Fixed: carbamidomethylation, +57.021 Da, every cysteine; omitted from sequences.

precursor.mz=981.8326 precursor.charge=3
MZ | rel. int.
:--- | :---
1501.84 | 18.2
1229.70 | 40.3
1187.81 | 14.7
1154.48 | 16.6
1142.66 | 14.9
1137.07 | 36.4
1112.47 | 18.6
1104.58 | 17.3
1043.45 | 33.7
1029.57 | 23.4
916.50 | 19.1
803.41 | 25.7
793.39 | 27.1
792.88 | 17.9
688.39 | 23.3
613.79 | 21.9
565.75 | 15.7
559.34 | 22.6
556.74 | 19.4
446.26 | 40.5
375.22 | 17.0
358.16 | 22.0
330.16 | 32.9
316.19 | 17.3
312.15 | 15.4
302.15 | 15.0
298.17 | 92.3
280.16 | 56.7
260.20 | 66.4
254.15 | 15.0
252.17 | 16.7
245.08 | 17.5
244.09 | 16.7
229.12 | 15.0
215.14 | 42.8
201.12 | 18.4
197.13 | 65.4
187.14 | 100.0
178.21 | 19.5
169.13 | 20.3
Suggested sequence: LTTIDQPGFEM[Oxidation]GHTAVSILIDEIADIK
Confidence: good, 90%
Alternative assignments: n/a
PTMs: oxidation on M11; Calculated mass: 2942.4947 Da; Error: -6.4 ppm; Matched intensity: 66%; Backbone bonds with an ion: 12 of 26; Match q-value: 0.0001; From protein: Transcriptional regulator, LacI family (Fjoh_1259, A5FKI5); Location: 291-317; Taxon: Flavobacterium johnsoniae; Neutral mass: 2942.476 Da
Fragment annotation:
* 260.20 = y2
* 375.22 = y3
* 446.26 = y4
* 559.34 = y5
* 688.39 = y6
* 803.41 = y7
* 916.50 = y8
* 1029.57 = y9
* 1142.66 = y10
* 1229.70 = y11
* 215.14 = b2
* 316.19 = b3
* 197.13 = b2-H2O
* 298.17 = b3-H2O
* 187.14 = a2
* 201.12 = internal-SI
* 229.12 = internal-ID
* 244.09 = internal-DQ
* 245.08 = internal-DE
* 302.15 = internal-PGF
* 312.15 = internal-TID-H2O
* 330.16 = internal-TID
* 358.16 = internal-IDE

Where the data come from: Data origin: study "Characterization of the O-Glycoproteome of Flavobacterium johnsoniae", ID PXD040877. Origin (species): Flavobacterium johnsoniae UW101. Conditions of this sample: strain: UW101; material: soluble fraction; extract: SDS-PAGE gel bands, trypsin digest. Digestion enzyme: trypsin. The instrument was Orbitrap Fusion Lumos.